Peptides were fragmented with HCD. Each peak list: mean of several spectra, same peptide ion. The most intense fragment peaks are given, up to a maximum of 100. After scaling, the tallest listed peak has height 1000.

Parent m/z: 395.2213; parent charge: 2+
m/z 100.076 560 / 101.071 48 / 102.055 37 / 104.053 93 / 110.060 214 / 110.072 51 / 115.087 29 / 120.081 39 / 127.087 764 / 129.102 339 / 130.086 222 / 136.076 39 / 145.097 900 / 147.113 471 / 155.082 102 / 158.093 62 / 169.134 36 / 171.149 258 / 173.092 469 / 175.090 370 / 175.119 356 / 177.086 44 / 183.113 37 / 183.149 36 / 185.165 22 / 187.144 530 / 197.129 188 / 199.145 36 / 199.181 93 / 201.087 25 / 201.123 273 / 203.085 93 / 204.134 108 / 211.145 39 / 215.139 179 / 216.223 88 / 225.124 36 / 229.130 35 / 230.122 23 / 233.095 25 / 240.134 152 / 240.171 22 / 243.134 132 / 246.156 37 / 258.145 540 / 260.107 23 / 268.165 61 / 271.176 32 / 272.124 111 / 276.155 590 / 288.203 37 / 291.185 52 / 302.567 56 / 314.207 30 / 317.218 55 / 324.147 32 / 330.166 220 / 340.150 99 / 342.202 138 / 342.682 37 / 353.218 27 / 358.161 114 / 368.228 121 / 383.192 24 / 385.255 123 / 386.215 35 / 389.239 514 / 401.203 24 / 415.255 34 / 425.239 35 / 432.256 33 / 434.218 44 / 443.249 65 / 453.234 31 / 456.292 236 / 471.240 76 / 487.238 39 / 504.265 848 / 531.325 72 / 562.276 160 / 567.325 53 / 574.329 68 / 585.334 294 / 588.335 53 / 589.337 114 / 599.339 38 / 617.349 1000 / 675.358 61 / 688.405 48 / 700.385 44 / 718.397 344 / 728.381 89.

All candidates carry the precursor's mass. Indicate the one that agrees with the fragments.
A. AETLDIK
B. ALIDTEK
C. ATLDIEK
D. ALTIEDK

Option C. b and y ions matched: 4 for A, 3 for B, 8 for C and 3 for D.

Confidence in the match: firm, 99%
Labelled peaks: y1 at 147.113 | y2 at 276.155 | y3 at 389.239 | y4 at 504.265 | y5 at 617.349 | y6 at 718.397 | b2 at 173.092 | b4 at 401.203 | y1-H2O at 129.102 | y1-NH3 at 130.086 | y2-H2O at 258.145 | y4-NH3 at 487.238 | y5-H2O at 599.339 | y6-H2O at 700.385 | b2-H2O at 155.082 | b3-H2O at 268.165 | b4-H2O at 383.192 | a2 at 145.097 | precursor-H2O(2+) at 386.215 | internal-TL-CO at 187.144 | internal-TL-H2O at 197.129 | internal-TL at 215.139 | internal-IE-H2O at 225.124 | internal-IE at 243.134 | internal-TLD at 330.166 | internal-DIE-H2O at 340.150 | internal-LDI at 342.202 | internal-DIE at 358.161 | internal-TLDI at 443.249 | internal-LDIE at 471.240 | Imm-E at 102.055